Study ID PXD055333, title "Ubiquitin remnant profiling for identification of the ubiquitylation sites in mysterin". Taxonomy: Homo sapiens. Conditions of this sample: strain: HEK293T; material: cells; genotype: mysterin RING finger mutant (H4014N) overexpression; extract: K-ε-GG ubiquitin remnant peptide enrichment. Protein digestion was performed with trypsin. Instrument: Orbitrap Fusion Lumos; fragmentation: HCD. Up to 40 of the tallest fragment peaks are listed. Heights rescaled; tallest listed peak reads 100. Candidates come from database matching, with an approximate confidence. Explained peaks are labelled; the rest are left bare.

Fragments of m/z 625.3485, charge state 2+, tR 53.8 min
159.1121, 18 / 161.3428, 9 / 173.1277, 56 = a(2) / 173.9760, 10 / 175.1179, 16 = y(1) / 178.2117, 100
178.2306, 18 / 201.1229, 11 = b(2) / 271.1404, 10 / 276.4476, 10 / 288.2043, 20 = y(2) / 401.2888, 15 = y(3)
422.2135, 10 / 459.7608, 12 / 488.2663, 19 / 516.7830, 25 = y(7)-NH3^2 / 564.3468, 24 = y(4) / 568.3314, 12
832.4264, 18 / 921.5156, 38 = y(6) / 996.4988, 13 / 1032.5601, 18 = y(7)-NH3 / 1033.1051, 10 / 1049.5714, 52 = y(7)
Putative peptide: SLQDK(gg)YLLR
Probability: 99%
PTMs: a diglycine remnant of ubiquitin on K5; Calculated monoisotopic mass: 1248.6826 Da; Precursor error: -0.2 ppm; Taxon: Homo sapiens; Measured neutral mass: 1248.682 Da; Residues whose order the peaks leave open: S1-L2, D4-K5